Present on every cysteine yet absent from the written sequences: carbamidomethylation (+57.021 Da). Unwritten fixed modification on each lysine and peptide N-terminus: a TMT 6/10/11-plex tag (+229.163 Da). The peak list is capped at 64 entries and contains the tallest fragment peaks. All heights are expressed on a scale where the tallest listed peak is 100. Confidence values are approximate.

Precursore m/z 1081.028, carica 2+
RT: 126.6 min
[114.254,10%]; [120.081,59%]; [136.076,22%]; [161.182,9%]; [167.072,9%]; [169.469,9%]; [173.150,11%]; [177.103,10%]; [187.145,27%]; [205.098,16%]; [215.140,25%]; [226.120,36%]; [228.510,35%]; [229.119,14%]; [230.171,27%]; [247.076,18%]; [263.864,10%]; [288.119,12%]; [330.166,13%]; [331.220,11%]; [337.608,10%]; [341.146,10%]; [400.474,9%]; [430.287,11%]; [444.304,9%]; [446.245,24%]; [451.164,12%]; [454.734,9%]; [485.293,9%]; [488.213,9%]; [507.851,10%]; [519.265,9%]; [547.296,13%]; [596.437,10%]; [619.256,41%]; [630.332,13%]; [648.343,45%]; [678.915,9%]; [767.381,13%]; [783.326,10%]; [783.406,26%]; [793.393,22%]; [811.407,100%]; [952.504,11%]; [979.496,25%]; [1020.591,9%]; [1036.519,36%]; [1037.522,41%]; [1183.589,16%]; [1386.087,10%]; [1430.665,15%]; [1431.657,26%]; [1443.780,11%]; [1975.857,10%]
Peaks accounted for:
| m/z | ion |
|---|---|
| 331.220 | b1 |
| 446.245 | b2 |
| 547.296 | b3 |
| 648.343 | b4 |
| 811.407 | b5 |
| 979.496 | b7 |
| 1036.519 | b8 |
| 1183.589 | b9 |
| 288.119 | y3-H2O |
| 630.332 | b4-H2O |
| 793.393 | b5-H2O |
| 226.120 | internal-PAG |
| 330.166 | internal-TLD |
| 451.164 | internal-GFMD |
| 619.256 | internal-PAGFMD |
| 120.081 | F immonium |
| 136.076 | Y immonium |
| 230.171 | whole tag |
| 1037.522 | b8 iso1 |
Call: TDTTYPAGFMDVITLDAT (prob. 0.90)
Molecular formula: C93[13C]4H150N19[15N]O33S | Intensity explained: 55% | Backbone bonds with an ion: 8 of 17 | Species: Saccharomyces cerevisiae | Observed mass: 2160.041 Da | Termini: one end was not made by the enzyme

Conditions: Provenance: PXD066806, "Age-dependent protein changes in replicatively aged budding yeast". The sample was taken from Saccharomyces cerevisiae. Experimental condition: strain: BY4743 (diploid); material: isolated nuclei. The proteins underwent trypsin digestion. Note that the instrument was Q Exactive.